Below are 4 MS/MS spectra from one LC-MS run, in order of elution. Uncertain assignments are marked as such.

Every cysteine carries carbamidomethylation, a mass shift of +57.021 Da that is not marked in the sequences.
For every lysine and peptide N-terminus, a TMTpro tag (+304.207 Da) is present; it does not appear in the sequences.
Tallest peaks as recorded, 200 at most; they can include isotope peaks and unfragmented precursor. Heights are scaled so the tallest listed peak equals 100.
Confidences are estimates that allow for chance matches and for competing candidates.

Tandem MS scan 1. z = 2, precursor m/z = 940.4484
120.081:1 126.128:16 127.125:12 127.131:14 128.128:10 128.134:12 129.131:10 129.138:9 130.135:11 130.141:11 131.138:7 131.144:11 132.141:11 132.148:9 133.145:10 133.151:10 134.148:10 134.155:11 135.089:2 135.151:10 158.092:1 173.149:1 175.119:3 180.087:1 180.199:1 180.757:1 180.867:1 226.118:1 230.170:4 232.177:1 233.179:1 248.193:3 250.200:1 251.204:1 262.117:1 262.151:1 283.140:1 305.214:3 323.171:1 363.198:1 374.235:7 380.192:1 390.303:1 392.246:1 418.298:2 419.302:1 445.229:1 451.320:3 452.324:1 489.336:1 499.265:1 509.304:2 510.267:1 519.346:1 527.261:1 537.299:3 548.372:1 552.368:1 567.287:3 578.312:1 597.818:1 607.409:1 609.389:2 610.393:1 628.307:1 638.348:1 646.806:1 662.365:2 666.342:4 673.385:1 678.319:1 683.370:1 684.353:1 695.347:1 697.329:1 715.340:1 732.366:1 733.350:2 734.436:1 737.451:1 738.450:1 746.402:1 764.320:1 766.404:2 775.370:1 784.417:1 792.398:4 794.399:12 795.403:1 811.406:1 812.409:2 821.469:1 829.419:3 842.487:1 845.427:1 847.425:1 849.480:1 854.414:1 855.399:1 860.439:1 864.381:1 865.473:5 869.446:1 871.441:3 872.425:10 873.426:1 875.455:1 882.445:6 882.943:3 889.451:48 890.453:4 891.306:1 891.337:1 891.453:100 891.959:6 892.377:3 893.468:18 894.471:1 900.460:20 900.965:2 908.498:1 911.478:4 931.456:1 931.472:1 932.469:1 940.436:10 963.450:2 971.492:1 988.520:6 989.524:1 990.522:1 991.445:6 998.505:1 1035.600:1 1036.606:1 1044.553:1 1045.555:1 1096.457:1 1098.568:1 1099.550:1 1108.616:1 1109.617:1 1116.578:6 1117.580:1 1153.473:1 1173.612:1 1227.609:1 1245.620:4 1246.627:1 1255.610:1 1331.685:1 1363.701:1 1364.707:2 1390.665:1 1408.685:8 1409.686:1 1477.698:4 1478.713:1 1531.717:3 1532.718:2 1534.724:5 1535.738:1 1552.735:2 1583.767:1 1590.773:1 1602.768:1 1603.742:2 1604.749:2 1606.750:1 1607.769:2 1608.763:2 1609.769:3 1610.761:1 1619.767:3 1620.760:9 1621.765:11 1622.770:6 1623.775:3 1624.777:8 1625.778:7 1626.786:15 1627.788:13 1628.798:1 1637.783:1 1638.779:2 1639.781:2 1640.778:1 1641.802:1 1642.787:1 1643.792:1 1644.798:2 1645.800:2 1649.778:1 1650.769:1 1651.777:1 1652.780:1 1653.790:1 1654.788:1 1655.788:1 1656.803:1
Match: S(+79.97)YEQVPPQGFTSR, 99%
Explained intensity: 64%
Taxon: Homo sapiens
Residues whose order the peaks leave open: none
Peak annotations: 120.081 is Imm-F | 126.128 is reporter ion | 127.125 is reporter ion | 127.131 is reporter ion | 128.128 is reporter ion | 128.134 is reporter ion | 129.131 is reporter ion | 129.138 is reporter ion | 130.135 is reporter ion | 130.141 is reporter ion | 131.138 is reporter ion | 131.144 is reporter ion | 132.141 is reporter ion | 132.148 is reporter ion | 133.145 is reporter ion | 133.151 is reporter ion | 134.148 is reporter ion | 134.155 is reporter ion | 135.151 is reporter ion | 158.092 is y1-NH3 | 175.119 is y1 | 226.118 is internal PQ | 262.151 is y2 | 283.140 is internal PQG | 305.214 is tag ion | 323.171 is internal PPQ | 363.198 is y3 | 380.192 is internal PPQG | 445.229 is y8²⁺ | 510.267 is y4 | 527.261 is internal PPQGF | 537.299 is b2-H3PO4 | 567.287 is y5 | 628.307 is internal PPQGFT | 666.342 is b3-H3PO4 | 678.319 is y6-NH3 | 695.347 is y6 | 764.320 is b3 | 775.370 is y7-NH3 | 792.398 is y7 | 794.399 is b4-H3PO4 | 795.403 is b4-H3PO4+i | 864.381 is a4 | 871.441 is y8-H2O | 872.425 is y8-NH3 | 873.426 is y8-NH3+i | 889.451 is y8 | 890.453 is y8+i | 891.453 is parent-H3PO4²⁺ | 891.959 is parent-H3PO4²⁺+i | 892.377 is b4 | 893.468 is b5-H3PO4 | 894.471 is b5-H3PO4+i | 963.450 is a5 | 971.492 is y9-NH3 | 988.520 is y9 | 989.524 is y9+i | 990.522 is b6-H3PO4 | 991.445 is b5 | 1098.568 is y10-H2O | 1099.550 is y10-NH3 | 1116.578 is y10 | 1117.580 is y10+i | 1227.609 is y11-H2O | 1245.620 is y11 | 1246.627 is y11+i | 1390.665 is y12-H2O | 1408.685 is y12 | 1409.686 is y12+i

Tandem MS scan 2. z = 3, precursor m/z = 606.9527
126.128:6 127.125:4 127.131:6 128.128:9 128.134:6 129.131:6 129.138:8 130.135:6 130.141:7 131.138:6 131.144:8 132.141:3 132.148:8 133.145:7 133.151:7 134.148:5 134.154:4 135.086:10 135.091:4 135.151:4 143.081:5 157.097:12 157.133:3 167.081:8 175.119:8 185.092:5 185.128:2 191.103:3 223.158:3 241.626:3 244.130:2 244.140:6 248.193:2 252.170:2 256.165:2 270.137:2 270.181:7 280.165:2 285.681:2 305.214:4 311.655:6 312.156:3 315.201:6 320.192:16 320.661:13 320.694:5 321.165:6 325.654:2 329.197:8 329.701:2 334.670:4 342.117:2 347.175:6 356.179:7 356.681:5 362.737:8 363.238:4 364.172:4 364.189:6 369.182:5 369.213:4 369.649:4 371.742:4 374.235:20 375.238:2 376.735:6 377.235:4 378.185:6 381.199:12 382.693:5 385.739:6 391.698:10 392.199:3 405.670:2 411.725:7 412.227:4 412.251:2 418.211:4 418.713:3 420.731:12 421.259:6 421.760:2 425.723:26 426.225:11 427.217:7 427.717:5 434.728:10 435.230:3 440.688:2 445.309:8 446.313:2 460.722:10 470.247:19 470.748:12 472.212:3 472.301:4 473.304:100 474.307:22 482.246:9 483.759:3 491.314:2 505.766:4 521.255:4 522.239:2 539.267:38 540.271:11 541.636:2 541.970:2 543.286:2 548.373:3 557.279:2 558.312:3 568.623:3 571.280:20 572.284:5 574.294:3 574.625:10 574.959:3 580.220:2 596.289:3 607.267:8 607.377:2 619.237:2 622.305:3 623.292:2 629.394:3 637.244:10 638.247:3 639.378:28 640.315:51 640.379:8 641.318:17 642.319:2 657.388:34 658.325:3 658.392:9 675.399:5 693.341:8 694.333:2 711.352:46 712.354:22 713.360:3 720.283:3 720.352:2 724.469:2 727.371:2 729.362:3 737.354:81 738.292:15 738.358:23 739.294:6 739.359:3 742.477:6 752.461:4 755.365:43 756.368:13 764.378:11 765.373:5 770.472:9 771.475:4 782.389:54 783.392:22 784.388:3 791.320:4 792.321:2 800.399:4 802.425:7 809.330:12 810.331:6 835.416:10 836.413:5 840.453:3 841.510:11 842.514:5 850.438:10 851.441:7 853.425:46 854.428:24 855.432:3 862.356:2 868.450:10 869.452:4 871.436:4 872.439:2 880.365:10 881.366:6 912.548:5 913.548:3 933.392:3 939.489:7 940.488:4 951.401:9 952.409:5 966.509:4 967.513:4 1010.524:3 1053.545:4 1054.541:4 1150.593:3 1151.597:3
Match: S(+79.97)VPSIAAATGTHS(+79.97)R, 99%
Explained intensity: 70%
Taxon: Homo sapiens
Residues whose order the peaks leave open: P3-S4, T11-H12
Peak annotations: 126.128 is reporter ion | 127.125 is reporter ion | 127.131 is reporter ion | 128.128 is reporter ion | 128.134 is reporter ion | 129.131 is reporter ion | 129.138 is reporter ion | 130.135 is reporter ion | 130.141 is reporter ion | 131.138 is reporter ion | 131.144 is reporter ion | 132.141 is reporter ion | 132.148 is reporter ion | 133.145 is reporter ion | 133.151 is reporter ion | 134.148 is reporter ion | 134.154 is reporter ion | 135.151 is reporter ion | 143.081 is internal AA | 157.097 is internal PS-CO | 157.133 is internal IA-CO | 167.081 is internal PS-H2O | 175.119 is y1 | 185.092 is internal PS | 185.128 is internal IA | 191.103 is y3-H3PO4²⁺ | 241.626 is y4-H3PO4²⁺ | 244.130 is internal AAT | 244.140 is y2-H3PO4 | 256.165 is internal IAA | 270.137 is y5-H3PO4²⁺ | 305.214 is tag ion | 320.661 is y6-H3PO4²⁺ | 321.165 is y6-H3PO4²⁺+i | 342.117 is y2 | 356.179 is y7-H3PO4²⁺ | 356.681 is y7-H3PO4²⁺+i | 369.213 is internal PSIA | 369.649 is y6²⁺ | 381.199 is y3-H3PO4 | 391.698 is y8-H3PO4²⁺ | 392.199 is y8-H3PO4²⁺+i | 427.217 is y9-H3PO4²⁺ | 427.717 is y9-H3PO4²⁺+i | 440.688 is y8²⁺ | 472.212 is b1 | 473.304 is b2-H3PO4 | 474.307 is b2-H3PO4+i | 482.246 is y4-H3PO4 | 483.759 is y10-H3PO4²⁺ | 539.267 is y5-H3PO4 | 540.271 is y5-H3PO4+i | 543.286 is a2 | 571.280 is b2 | 572.284 is b2+i | 574.294 is parent-H3PO4³⁺ | 580.220 is y4 | 619.237 is y5-H2O | 637.244 is y5 | 638.247 is y5+i | 640.315 is y6-H3PO4 | 641.318 is y6-H3PO4+i | 642.319 is y6-H3PO4+2i | 657.388 is b4-H3PO4 | 658.392 is b4-H3PO4+i | 711.352 is y7-H3PO4 | 712.354 is y7-H3PO4+i | 713.360 is y7-H3PO4+2i | 720.283 is y6-H2O | 727.371 is a4 | 737.354 is b4-H2O | 738.292 is y6 | 738.358 is b4-H2O+i | 739.294 is y6+i | 739.359 is b4-H2O+2i | 755.365 is b4 | 756.368 is b4+i | 770.472 is b5-H3PO4 | 771.475 is b5-H3PO4+i | 782.389 is y8-H3PO4 | 783.392 is y8-H3PO4+i | 784.388 is y8-H3PO4+2i | 791.320 is y7-H2O | 792.321 is y7-H2O+i | 809.330 is y7 | 810.331 is y7+i | 840.453 is a5 | 841.510 is b6-H3PO4 | 842.514 is b6-H3PO4+i | 850.438 is b5-H2O | 851.441 is b5-H2O+i | 853.425 is y9-H3PO4 | 854.428 is y9-H3PO4+i | 855.432 is y9-H3PO4+2i | 862.356 is y8-H2O | 868.450 is b5 | 869.452 is b5+i | 880.365 is y8 | 881.366 is y8+i | 912.548 is b7-H3PO4 | 913.548 is b7-H3PO4+i | 933.392 is y9-H2O | 939.489 is b6 | 940.488 is b6+i | 951.401 is y9 | 952.409 is y9+i | 966.509 is y10-H3PO4 | 967.513 is y10-H3PO4+i | 1010.524 is b7 | 1053.545 is y11-H3PO4 | 1054.541 is y11-H3PO4+i | 1150.593 is y12-H3PO4 | 1151.597 is y12-H3PO4+i

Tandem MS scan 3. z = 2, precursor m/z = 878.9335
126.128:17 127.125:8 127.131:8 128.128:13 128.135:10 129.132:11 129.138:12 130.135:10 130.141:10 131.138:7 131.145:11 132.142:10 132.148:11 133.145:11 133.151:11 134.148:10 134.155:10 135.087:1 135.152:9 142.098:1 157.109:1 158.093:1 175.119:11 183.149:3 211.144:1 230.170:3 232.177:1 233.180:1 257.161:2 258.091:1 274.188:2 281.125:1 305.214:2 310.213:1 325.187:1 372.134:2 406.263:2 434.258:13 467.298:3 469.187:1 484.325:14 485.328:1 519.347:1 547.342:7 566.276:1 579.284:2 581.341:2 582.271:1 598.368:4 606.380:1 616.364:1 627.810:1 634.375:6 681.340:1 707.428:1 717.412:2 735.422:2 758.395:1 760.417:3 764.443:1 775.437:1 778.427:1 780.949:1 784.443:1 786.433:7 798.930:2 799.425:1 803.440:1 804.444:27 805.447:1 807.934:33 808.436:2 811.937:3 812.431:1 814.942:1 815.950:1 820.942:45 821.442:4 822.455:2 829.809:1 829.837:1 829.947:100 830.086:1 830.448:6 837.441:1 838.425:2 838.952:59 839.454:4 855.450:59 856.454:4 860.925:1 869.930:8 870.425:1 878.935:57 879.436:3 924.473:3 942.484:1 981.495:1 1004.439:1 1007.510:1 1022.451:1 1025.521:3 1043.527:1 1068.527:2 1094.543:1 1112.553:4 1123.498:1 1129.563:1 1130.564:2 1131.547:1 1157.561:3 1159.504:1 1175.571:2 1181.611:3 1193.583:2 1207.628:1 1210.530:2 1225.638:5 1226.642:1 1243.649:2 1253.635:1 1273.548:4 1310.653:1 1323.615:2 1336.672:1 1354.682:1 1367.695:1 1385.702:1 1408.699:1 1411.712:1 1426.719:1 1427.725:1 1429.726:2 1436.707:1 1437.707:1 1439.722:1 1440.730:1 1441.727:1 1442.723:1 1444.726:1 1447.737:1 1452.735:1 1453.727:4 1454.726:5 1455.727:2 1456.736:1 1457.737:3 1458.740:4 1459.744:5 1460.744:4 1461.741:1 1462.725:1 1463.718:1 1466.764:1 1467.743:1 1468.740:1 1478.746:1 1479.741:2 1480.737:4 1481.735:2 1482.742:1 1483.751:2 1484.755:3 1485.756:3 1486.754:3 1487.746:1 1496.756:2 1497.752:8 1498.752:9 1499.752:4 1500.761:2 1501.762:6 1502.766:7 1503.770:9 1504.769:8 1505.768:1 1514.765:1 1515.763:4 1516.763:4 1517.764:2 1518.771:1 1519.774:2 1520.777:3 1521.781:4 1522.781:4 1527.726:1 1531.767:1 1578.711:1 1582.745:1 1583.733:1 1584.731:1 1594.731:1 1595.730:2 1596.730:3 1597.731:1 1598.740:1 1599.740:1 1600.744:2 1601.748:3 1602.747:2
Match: ELSTS(+79.97)PCNPIVR, 95%
Explained intensity: 60%
Taxon: Homo sapiens
Residues whose order the peaks leave open: P9-I10
Peak annotations: 126.128 is reporter ion | 127.125 is reporter ion | 127.131 is reporter ion | 128.128 is reporter ion | 128.135 is reporter ion | 129.132 is reporter ion | 129.138 is reporter ion | 130.135 is reporter ion | 130.141 is reporter ion | 131.138 is reporter ion | 131.145 is reporter ion | 132.142 is reporter ion | 132.148 is reporter ion | 133.145 is reporter ion | 133.151 is reporter ion | 134.148 is reporter ion | 134.155 is reporter ion | 135.152 is reporter ion | 157.109 is y1-H2O | 158.093 is y1-NH3 | 175.119 is y1 | 183.149 is internal PI-CO | 211.144 is internal PI | 257.161 is y2-NH3 | 258.091 is internal PC | 274.188 is y2 | 305.214 is tag ion | 310.213 is internal PIV | 325.187 is internal NPI | 372.134 is internal PCN | 406.263 is a1 | 434.258 is b1 | 467.298 is y4-NH3 | 469.187 is internal PCNP | 484.325 is y4 | 485.328 is y4+i | 519.347 is a2 | 547.342 is b2 | 581.341 is y5-NH3 | 582.271 is internal PCNPI | 598.368 is y5 | 606.380 is a3 | 616.364 is b3-H2O | 634.375 is b3 | 681.340 is internal PCNPIV | 707.428 is a4 | 717.412 is b4-H2O | 735.422 is b4 | 758.395 is y6 | 804.444 is b5-H3PO4 | 805.447 is b5-H3PO4+i | 829.947 is parent-H3PO4²⁺ | 830.448 is parent-H3PO4²⁺+i | 838.425 is y7-NH3 | 855.450 is y7 | 856.454 is y7+i | 869.930 is parent-H2O²⁺ | 870.425 is parent-H2O²⁺+i | 878.935 is parent²⁺ | 879.436 is parent²⁺+i | 924.473 is y8-H3PO4 | 1004.439 is y8-H2O | 1022.451 is y8 | 1025.521 is y9-H3PO4 | 1112.553 is y10-H3PO4 | 1123.498 is y9 | 1159.504 is b7 | 1175.571 is b8-H3PO4 | 1210.530 is y10 | 1225.638 is y11-H3PO4 | 1226.642 is y11-H3PO4+i | 1273.548 is b8 | 1323.615 is y11 | 1385.702 is b10-H3PO4 | 1582.745 is b11

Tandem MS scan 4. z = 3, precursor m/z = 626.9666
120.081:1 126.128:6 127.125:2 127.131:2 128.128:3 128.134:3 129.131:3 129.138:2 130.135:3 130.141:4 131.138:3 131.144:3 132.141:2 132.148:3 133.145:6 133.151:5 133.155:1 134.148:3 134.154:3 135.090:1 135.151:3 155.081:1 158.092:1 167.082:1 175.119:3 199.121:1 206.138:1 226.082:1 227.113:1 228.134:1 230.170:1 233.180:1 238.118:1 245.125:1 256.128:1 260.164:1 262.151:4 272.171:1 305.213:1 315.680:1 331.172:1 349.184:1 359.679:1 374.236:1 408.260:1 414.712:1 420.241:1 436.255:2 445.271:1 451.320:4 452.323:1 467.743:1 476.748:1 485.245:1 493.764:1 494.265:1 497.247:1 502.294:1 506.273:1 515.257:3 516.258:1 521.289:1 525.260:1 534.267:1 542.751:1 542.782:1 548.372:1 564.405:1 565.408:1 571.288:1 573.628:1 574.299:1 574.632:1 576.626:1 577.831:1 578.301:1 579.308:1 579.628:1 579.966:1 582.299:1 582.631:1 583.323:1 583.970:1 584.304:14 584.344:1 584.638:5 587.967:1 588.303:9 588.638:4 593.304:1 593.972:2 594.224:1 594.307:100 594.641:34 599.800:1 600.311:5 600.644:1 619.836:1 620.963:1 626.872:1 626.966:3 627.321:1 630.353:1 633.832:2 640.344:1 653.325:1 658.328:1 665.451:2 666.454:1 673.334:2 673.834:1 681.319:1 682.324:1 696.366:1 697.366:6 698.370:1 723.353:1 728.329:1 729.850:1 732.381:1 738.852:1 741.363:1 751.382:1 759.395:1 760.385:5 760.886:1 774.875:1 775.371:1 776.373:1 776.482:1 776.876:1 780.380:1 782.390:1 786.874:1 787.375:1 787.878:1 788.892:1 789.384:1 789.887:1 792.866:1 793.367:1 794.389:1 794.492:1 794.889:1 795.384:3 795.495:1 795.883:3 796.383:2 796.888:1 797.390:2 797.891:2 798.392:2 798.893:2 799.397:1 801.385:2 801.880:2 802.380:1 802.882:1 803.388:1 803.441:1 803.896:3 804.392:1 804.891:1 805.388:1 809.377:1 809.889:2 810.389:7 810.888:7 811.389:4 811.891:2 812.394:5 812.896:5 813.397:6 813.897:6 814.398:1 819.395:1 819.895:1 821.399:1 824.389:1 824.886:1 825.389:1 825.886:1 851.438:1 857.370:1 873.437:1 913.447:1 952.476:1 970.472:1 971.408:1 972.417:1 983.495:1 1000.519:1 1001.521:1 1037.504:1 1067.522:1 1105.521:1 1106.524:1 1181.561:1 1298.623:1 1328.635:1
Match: MFGGPGTASRPSS(+79.97)SR, 55%; alternatively MFGGPGTASRPS(+79.97)SSR, 25%
The doubt is over which residue is modified.
Taxon: Homo sapiens
Peak annotations (best match): 120.081 is Imm-F | 126.128 is reporter ion | 127.125 is reporter ion | 127.131 is reporter ion | 128.128 is reporter ion | 128.134 is reporter ion | 129.131 is reporter ion | 129.138 is reporter ion | 130.135 is reporter ion | 130.141 is reporter ion | 131.138 is reporter ion | 131.144 is reporter ion | 132.141 is reporter ion | 132.148 is reporter ion | 133.145 is reporter ion | 133.151 is reporter ion | 133.155 is reporter ion | 134.148 is reporter ion | 134.154 is reporter ion | 135.151 is reporter ion | 155.081 is internal GP | 158.092 is y1-NH3 | 175.119 is y1 | 238.118 is internal PGT-H2O | 245.125 is y2-NH3 | 256.128 is internal PGT | 262.151 is y2 | 305.213 is tag ion | 331.172 is y3-H3PO4 | 408.260 is a1 | 436.255 is b1 | 515.257 is y5-H3PO4 | 516.258 is y5-H3PO4+i | 542.782 is y11-H3PO4²⁺ | 571.288 is y12-H3PO4²⁺ | 583.323 is b2 | 594.307 is parent-H3PO4³⁺ | 594.641 is parent-H3PO4³⁺+i | 599.800 is y13-H3PO4²⁺ | 620.963 is parent-H2O³⁺ | 626.966 is parent³⁺ | 633.832 is b10²⁺ | 640.344 is b3 | 673.334 is y14-H3PO4²⁺ | 673.834 is y14-H3PO4²⁺+i | 697.366 is b4 | 698.370 is b4+i | 760.385 is b13-H3PO4²⁺ | 760.886 is b13-H3PO4²⁺+i | 803.896 is b14-H3PO4²⁺ | 804.392 is b14-H3PO4²⁺+i | 804.891 is b14-H3PO4²⁺+2i | 805.388 is b14-H3PO4²⁺+3i | 809.377 is b13²⁺ | 851.438 is b6

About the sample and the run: The specimen is from Homo sapiens. The study builds a human iPSC-derived sensory neuron model of paclitaxel-induced axon degeneration and screens kinase inhibitors for neuroprotection, identifying STE20 kinases (MAP4K4, MINK1, TNIK) as targets. This dataset holds the 24 high-pH reversed-phase fractions of one TMTpro 18plex phosphoproteome multiplex, in which the compared conditions are mixed within each run. Recorded for this sample: run type: fraction series; extract: Fe-NTA phosphopeptide enrichment; fraction: 23. The digest was prepared with trypsin. Mass spectrometer Orbitrap Ascend, fragmentation HCD.